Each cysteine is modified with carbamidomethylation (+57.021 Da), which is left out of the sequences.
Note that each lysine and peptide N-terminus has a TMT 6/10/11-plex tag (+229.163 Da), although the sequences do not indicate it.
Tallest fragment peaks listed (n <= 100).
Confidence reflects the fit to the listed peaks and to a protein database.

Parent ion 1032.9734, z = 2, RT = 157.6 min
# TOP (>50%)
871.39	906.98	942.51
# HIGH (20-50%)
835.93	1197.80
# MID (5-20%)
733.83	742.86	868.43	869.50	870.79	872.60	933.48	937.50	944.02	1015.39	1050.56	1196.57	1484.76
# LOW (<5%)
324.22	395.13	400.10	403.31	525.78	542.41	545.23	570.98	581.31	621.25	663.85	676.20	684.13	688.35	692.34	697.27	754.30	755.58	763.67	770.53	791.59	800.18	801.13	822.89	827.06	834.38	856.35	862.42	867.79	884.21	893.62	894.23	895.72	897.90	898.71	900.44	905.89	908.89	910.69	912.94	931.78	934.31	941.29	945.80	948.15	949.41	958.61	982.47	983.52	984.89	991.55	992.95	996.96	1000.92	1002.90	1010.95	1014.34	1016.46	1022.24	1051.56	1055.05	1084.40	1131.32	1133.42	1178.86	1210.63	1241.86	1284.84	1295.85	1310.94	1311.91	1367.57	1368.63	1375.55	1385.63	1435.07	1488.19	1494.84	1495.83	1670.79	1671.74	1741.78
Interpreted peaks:
m/z 581.31: y6
m/z 868.43: y9
m/z 937.50: b5
m/z 1050.56: b6
m/z 1197.80: b7
m/z 1284.84: b8
m/z 1484.76: b10
m/z 1670.79: b12
m/z 1367.57: b9-H2O
m/z 869.50: y9 isotope
m/z 1051.56: b6 isotope
m/z 1671.74: b12 isotope
Best candidate: WCSCNIFSTVDAAAAY (prob. 90%)
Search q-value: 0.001 | Species: Paratrimastix pyriformis | Peptide ends: one end was not made by the enzyme | Residues the ladder does not order: W1-N5, T9-V10, D11-A12, A13-Y16

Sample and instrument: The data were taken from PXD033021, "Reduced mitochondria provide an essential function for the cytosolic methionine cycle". Organism(s): Paratrimastix pyriformis. The sample: material: cells; tmt channels: differential centrifugation subcellular fractions (LOPIT). Enzyme: trypsin. For these measurements the instrument was Orbitrap Fusion and fragmentation was done by CID. Low-resolution MS/MS; allow 0.5 m/z on fragment masses.